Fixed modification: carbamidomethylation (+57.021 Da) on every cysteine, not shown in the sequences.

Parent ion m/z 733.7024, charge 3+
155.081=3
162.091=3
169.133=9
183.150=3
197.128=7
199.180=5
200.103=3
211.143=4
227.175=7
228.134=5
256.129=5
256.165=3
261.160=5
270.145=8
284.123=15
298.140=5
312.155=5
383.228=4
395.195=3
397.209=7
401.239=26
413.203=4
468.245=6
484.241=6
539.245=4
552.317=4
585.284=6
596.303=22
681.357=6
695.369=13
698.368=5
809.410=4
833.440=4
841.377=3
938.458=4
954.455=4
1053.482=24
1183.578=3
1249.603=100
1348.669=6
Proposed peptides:
1) (fo)-NLPGEIAQVPVDEQETYLR - 0.85
2) none of these - 0.15
Precursor error: -0.1 ppm
Share of listed intensity explained: 67%
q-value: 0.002
Fragment matches:
155.081=3 "PG internal"
162.091=3 "none"
169.133=9 "VP-28 internal"
183.150=3 "LP-28 internal"
197.128=7 "VP internal"
199.180=5 "none"
200.103=3 "AQ internal"
211.143=4 "LP internal"
227.175=7 "none"
228.134=5 "a2"
256.129=5 "b2"
256.165=3 "none"
261.160=5 "none"
270.145=8 "none"
284.123=15 "PGE internal"
298.140=5 "none"
312.155=5 "PVD internal"
383.228=4 "none"
395.195=3 "none"
397.209=7 "LPGE internal"
401.239=26 "none"
413.203=4 "none"
468.245=6 "PGEIA internal"
484.241=6 "none"
539.245=4 "b5"
552.317=4 "y4"
585.284=6 "none"
596.303=22 "PGEIAQ internal"
681.357=6 "y5"
695.369=13 "none"
698.368=5 "none"
809.410=4 "y6"
833.440=4 "none"
841.377=3 "none"
938.458=4 "y7"
954.455=4 "none"
1053.482=24 "y8"
1183.578=3 "none"
1249.603=100 "y10"
1348.669=6 "y11"

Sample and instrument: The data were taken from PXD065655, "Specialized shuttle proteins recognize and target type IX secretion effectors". The sample was sourced from Flavobacterium johnsoniae. Sample conditions: strain: CJ1827 (streptomycin-resistant derivative of ATCC 17061); material: cell lysate; medium: Casitone Yeast Extract (CYE); extract: anti-GFP co-immunoprecipitation after DSSO cross-linking. Proteins were proteolysed with trypsin. These spectra were measured on Q Exactive Plus. Processing: isotope clusters collapsed and converted to charge 1; other peaks left as measured.